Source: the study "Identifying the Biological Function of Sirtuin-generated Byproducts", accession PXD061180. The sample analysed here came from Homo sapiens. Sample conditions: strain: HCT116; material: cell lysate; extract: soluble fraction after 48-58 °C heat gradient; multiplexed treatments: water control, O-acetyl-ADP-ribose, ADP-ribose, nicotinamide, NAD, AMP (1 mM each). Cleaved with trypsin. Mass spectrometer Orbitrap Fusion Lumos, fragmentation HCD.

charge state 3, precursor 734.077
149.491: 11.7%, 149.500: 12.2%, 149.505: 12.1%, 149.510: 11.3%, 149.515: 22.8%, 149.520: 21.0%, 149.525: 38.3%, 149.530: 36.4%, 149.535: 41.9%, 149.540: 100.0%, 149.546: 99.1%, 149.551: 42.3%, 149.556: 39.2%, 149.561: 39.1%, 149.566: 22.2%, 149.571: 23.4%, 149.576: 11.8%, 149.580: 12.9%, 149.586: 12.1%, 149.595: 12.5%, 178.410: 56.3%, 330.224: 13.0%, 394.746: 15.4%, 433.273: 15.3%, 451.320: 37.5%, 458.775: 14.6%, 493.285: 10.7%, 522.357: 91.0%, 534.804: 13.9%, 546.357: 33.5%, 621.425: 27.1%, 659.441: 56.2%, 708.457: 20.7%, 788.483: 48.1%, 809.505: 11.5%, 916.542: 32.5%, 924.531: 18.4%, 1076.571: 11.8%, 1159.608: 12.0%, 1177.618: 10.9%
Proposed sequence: [TMTpro]-QLLEQC[Carbamidomethyl]TVDTSVAK[TMTpro]
Match probability: 99%
Explained intensity: 36%
Bonds covered: 13 of 13
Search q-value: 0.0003
Source protein: Actin-related protein 10 (ACTR10, Q9NZ32)
Location: 178-191
Measured neutral mass: 2199.209 Da
Order taken from the database: none
Explained peaks: y2 at 522.357; b3 at 659.441; b4 at 788.483; y1 at 451.320; b2 at 546.357; b5 at 916.542; y3 at 621.425; y4 at 708.457; y6 at 924.531; b1 at 433.273; b7-18 at 1159.608; b6 at 1076.571; y5 at 809.505; b7 at 1177.618